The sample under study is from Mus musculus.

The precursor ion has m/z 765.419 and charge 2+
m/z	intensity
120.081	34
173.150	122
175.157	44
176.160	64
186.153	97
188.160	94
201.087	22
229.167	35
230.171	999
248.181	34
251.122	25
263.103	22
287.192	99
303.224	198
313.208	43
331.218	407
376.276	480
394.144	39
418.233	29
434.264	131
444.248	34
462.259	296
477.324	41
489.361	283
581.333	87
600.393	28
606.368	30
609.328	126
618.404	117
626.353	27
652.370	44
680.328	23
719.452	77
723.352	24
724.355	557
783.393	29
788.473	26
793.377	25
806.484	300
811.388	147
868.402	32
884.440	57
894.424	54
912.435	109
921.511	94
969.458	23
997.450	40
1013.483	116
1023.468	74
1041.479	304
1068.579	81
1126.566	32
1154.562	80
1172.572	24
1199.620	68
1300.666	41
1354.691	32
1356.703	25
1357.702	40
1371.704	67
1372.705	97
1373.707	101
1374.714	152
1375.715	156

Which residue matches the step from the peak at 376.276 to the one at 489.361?
Delta = 113.085; match: leucine or isoleucine (L/I) (residue mass 113.084).

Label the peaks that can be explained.
376.276 = y1, 489.361 = y2, 618.404 = y3, 719.452 = y4, 806.484 = y5, 921.511 = y6, 1068.579 = y7, 1199.620 = y8, 331.218 = b1, 462.259 = b2, 609.328 = b3, 724.355 = b4, 811.388 = b5, 912.435 = b6, 1041.479 = b7, 1154.562 = b8, 600.393 = y3-H2O, 788.473 = y5-H2O, 444.248 = b2-H2O, 793.377 = b5-H2O, 894.424 = b6-H2O, 1023.468 = b7-H2O, 303.224 = a1, 434.264 = a2, 581.333 = a3, 783.393 = a5, 884.440 = a6, 1013.483 = a7, 1126.566 = a8, 263.103 = internal-FN(+0.98), 394.144 = internal-MFN(+0.98), 120.081 = Imm-F, 230.171 = tag ion

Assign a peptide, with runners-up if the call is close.
#1 (+229.16)-TMFN(+0.98)STEIK(+229.16) 0.99